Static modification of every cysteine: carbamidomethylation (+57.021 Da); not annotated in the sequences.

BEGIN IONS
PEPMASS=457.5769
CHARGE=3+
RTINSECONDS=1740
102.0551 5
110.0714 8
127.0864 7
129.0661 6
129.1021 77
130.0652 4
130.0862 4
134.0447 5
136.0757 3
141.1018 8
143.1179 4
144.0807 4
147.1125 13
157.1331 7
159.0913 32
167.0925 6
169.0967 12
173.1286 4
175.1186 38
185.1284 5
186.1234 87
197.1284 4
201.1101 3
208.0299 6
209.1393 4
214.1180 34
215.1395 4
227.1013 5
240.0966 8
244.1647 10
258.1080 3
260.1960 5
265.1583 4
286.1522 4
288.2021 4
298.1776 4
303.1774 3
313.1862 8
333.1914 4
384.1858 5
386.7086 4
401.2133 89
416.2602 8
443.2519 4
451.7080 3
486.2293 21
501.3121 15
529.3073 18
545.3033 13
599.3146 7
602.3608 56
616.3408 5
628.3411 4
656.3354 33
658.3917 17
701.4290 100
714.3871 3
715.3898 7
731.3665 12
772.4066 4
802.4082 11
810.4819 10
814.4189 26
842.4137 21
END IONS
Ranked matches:
- AREELGWKPER	confident
Chemical formula: C60H95N19O18 | Calculated mass: 1369.7102 Da | Error: -1.0 ppm | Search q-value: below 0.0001 | Protein match: UDP-glucose 4-epimerase (RAM_12280, A0A9R0U7S7) | Taxon: Amycolatopsis mediterranei | Residues the ladder does not order: A1-E4, P9-E10
Peak labels: 102.06 = Imm-E, 159.09 = Imm-W, 175.12 = y1, 201.11 = y3^2+, 265.16 = y4^2+, 286.15 = y2-18, 384.19 = y3-17, 386.71 = y6^2+, 401.21 = y3, 443.25 = y7^2+, 486.23 = b4, 529.31 = y4, 599.31 = b5, 628.34 = a6, 656.34 = b6, 715.39 = y5, 772.41 = y6, 814.42 = a7, 842.41 = b7
Likely co-fragmented peptide: IADDALAAR (2+, m/z 458.25): 185.13 = b2, 501.31 = y5, 616.34 = y6, 731.37 = y7, 802.41 = y8

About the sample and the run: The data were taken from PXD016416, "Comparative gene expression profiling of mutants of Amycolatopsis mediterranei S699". In terms of species, the sample is from Amycolatopsis mediterranei S699. Sample details: material: cells. Digest: trypsin. Acquisition instrument: Q Exactive.